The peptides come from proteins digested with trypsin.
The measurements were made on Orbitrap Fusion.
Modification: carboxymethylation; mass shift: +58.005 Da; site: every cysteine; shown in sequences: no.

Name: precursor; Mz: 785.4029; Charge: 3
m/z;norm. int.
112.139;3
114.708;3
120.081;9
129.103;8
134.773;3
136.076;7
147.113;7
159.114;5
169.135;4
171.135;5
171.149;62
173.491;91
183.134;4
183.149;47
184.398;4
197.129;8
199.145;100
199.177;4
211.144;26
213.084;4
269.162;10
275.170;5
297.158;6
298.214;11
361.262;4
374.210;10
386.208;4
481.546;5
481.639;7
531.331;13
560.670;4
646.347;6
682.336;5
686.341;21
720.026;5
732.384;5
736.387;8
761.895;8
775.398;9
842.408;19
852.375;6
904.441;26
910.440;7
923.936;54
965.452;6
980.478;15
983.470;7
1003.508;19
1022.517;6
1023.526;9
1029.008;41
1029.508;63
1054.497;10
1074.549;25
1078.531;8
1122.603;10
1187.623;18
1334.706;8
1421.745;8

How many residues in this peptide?
The peptide is 20 residues long.

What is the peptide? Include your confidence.
* VVVPIYCTSFLAVEEDKQQK, probability 99%

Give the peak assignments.
Imm-F at 120.08; y1-H2O at 129.10; Imm-Y at 136.08; y1 at 147.11; int VP-CO at 169.14; a2 at 171.15; int PI-CO at 183.15; int VP at 197.13; b2 at 199.15; int PI at 211.14; y2 at 275.17; b3 at 298.21; int PIY at 374.21; y3-NH3 at 386.21; y4 at 531.33; y5 at 646.35; y17+++ at 686.34; y13++ at 761.90; y6 at 775.40; y14++ at 842.41; y7 at 904.44; y15++ at 923.94; y16++ at 980.48; y8 at 1003.51; y17++ at 1029.01; y17++ isotope at 1029.51; y9 at 1074.55; y18++ at 1078.53; y10 at 1187.62; y11 at 1334.71; y12 at 1421.75